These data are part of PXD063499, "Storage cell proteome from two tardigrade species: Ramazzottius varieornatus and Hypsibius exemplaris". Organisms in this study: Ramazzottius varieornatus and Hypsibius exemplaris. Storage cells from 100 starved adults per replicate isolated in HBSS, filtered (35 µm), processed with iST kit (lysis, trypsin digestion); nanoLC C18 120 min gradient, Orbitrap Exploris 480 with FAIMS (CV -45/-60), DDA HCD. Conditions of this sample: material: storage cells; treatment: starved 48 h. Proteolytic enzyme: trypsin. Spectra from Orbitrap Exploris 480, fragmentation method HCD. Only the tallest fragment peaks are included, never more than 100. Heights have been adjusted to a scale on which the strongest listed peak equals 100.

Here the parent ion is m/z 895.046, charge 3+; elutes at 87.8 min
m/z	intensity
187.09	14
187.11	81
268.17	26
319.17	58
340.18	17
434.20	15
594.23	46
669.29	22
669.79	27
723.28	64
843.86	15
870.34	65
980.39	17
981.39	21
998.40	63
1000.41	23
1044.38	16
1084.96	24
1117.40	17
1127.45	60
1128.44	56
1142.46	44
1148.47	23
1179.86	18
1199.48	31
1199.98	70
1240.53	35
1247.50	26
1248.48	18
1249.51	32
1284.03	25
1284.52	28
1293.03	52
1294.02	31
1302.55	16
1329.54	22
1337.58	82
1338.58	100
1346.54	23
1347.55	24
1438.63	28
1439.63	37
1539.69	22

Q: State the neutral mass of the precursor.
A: Mass (neutral) 2682.116 Da, computed as (m/z − 1.00728) × 3.

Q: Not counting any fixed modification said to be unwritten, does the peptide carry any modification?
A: Yes; carbamidomethylation on C19.

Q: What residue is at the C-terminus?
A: Arginine (R)

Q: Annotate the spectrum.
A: 319.17 y3; 434.20 y4; 594.23 y5; 723.28 y6; 870.34 y7; 998.40 y8; 1127.45 y9; 1240.53 y10; 1337.58 y11; 669.29 y11^2+; 1438.63 y12; 1539.69 y13; 1199.48 y20^2+; 187.11 b2; 1346.54 b12; 980.39 y8-H2O; 981.39 y8-NH3; 1284.03 y22-NH3^2+; 268.17 b3-H2O; 1329.54 b12-NH3; 669.79 y11^2+ M+1; 1199.98 y20^2+ M+1; 1338.58 y11 M+1; 1439.63 y12 M+1

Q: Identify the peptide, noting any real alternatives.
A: VSVDDNDFDHTTPIEQFEC[+57.0215]DSGR
ID confidence: firm, 99%